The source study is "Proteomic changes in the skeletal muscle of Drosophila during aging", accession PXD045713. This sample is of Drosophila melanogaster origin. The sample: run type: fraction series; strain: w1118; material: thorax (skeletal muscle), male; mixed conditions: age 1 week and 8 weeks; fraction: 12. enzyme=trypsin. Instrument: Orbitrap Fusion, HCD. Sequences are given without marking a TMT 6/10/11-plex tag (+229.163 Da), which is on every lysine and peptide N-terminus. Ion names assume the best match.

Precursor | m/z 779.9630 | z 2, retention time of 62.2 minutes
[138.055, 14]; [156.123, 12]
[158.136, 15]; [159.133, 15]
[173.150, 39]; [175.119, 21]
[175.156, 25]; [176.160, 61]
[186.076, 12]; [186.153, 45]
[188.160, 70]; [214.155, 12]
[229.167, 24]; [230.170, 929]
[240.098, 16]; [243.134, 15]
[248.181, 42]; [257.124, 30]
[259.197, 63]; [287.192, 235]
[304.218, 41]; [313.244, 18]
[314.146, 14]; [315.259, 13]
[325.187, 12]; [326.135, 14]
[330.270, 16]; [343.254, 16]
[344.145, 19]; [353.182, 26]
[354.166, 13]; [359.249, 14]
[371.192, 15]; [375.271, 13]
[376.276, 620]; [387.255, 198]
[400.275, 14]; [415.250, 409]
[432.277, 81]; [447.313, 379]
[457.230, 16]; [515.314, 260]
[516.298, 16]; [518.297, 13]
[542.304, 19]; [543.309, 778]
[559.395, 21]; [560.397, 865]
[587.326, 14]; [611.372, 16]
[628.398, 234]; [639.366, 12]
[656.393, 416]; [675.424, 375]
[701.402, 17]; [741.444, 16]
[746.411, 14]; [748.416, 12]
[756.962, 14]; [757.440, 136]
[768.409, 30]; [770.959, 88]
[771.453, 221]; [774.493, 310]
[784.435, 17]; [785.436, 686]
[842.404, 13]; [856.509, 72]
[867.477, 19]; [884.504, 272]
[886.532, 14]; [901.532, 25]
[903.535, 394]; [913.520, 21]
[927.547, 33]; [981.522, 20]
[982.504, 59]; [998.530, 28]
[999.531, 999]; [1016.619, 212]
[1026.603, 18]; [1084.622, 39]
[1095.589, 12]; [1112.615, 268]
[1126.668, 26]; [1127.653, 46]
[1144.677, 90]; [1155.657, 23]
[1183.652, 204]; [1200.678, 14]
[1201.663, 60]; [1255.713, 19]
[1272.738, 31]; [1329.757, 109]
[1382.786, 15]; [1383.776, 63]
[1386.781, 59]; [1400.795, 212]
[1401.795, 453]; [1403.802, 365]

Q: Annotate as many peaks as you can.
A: 230.170 = cleaved tag; 243.134 = int(IE); 257.124 = int(QQ); 259.197 = a1; 287.192 = b1; 326.135 = int(EVD-H2O); 344.145 = int(EVD); 353.182 = int(QIE-H2O); 359.249 = y1-NH3; 371.192 = int(QIE); 376.276 = y1; 387.255 = a2; 415.250 = b2; 447.313 = y2; 457.230 = int(IEVD); 515.314 = a3; 543.309 = b3; 560.397 = y3; 628.398 = a4; 639.366 = b4-NH3; 656.393 = b4; 675.424 = y4; 757.440 = a5; 768.409 = b5-NH3; 770.959 = precursor-H2O²⁺; 771.453 = precursor-NH3²⁺; 774.493 = y5; 785.436 = b5; 856.509 = a6; 867.477 = b6-NH3; 884.504 = b6; 903.535 = y6; 981.522 = b7-H2O; 982.504 = b7-NH3; 999.531 = b7; 1016.619 = y7; 1084.622 = a8; 1095.589 = b8-NH3; 1112.615 = b8; 1126.668 = y8-H2O; 1127.653 = y8-NH3; 1144.677 = y8; 1155.657 = a9; 1183.652 = b9; 1255.713 = y9-NH3; 1272.738 = y9

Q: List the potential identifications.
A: GQQIEVDLAK, probability 99%

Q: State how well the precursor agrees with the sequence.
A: Calculation gives m/z 779.9639, hence an error of -1.1 ppm.

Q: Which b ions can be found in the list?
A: b1, b2, b3, b4, b5, b6, b7, b8 and b9.

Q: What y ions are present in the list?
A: y1, y2, y3, y4, y5, y6, y7, y8 and y9.

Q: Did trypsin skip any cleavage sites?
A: No site was missed.